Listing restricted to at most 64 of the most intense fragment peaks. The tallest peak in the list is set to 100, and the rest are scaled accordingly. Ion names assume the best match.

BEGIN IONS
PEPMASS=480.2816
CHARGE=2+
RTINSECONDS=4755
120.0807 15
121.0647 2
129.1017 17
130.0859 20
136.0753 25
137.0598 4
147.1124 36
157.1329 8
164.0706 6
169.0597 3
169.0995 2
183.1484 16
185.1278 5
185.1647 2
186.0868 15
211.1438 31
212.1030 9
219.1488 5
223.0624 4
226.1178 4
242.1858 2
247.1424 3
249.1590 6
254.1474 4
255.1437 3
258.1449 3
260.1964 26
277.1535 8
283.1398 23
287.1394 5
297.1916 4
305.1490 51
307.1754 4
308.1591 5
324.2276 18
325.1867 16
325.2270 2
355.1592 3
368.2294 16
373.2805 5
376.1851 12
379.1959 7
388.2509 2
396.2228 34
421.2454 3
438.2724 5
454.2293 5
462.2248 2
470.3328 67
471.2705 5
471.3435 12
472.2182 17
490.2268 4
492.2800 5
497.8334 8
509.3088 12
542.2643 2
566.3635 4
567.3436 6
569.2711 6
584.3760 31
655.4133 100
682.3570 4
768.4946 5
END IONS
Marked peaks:
129.1017,y1-H2O
130.0859,y1-NH3
136.0753,immonium Y
147.1124,y1
157.1329,internal LA-CO
164.0706,a1
183.1484,internal PL-CO
185.1278,internal LA
186.0868,internal AN
211.1438,internal PL
212.1030,internal NP
242.1858,y2-H2O
260.1964,y2
277.1535,a2
283.1398,internal ANP
287.1394,b2-H2O
305.1490,b2
324.2276,internal PLI
325.1867,internal NPL
373.2805,y3
376.1851,b3
396.2228,internal LANP
438.2724,internal NPLI
470.3328,y4
471.2705,parent-H2O²⁺
472.2182,b4-H2O
490.2268,b4
567.3436,y5-NH3
569.2711,b5-H2O
584.3760,y5
655.4133,y6
682.3570,b6-H2O
768.4946,y7
Top candidate: (+27.99)-YLANPLIK - very likely
Calculated mass: 958.5488 Da | Explained intensity: 81% | Backbone bonds with an ion: 7 of 7 | Residues whose order the peaks leave open: none

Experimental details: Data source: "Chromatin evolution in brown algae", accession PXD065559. The study surveys histone post-translational modifications across brown algae and an outgroup to trace chromatin evolution. Histones from fertile gametophytes of several species were profiled by mass spectrometry to identify modifications, alongside ChIP-seq and RNA-seq. Conditions of this sample: organism: Undaria pinnatifida; medium: Provasoli enriched seawater; extract: acid-extracted histones, in-gel trypsin digest; method: Orbitrap Astral, data-dependent acquisition. The peptides come from proteins digested with trypsin. Fragment ions were generated by HCD.